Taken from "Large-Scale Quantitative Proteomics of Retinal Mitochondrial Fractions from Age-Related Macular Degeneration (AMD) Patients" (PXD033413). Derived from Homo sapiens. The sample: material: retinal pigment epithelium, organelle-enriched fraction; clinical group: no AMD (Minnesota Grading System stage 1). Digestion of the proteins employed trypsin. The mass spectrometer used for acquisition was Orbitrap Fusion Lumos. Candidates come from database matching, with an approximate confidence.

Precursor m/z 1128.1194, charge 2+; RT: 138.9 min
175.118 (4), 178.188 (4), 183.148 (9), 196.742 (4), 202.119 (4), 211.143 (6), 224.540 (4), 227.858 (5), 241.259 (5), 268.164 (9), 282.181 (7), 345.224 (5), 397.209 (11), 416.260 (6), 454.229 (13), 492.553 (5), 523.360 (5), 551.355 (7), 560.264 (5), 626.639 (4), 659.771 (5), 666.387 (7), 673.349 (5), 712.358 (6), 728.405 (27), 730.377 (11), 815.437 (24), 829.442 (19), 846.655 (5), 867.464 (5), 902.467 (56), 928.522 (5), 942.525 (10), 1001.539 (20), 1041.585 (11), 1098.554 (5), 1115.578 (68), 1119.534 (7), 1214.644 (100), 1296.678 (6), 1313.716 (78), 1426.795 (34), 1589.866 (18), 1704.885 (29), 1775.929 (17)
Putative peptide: VLGPLADYLVVNVSSPNTAGLR (very strong, 99%)
Molecular formula: C101H167N27O31
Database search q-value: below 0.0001
Protein: Dihydroorotate dehydrogenase (quinone), mitochondrial (DHODH, Q02127)
Peak assignments: 175.12 is y1; 183.15 is internal PL-CO; 211.14 is internal PL; 268.16 is internal LGP; 282.18 is internal PLA; 345.22 is y3; 397.21 is internal PLAD; 416.26 is y4; 523.36 is a6; 551.36 is b6; 666.39 is b7; 728.41 is y7; 815.44 is y8; 829.44 is b8; 902.47 is y9; 942.53 is b9; 1001.54 is y10; 1041.59 is b10; 1098.55 is y11-NH3; 1115.58 is y11; 1214.64 is y12; 1296.68 is y13-NH3; 1313.72 is y13; 1426.80 is y14; 1589.87 is y15; 1704.89 is y16; 1775.93 is y17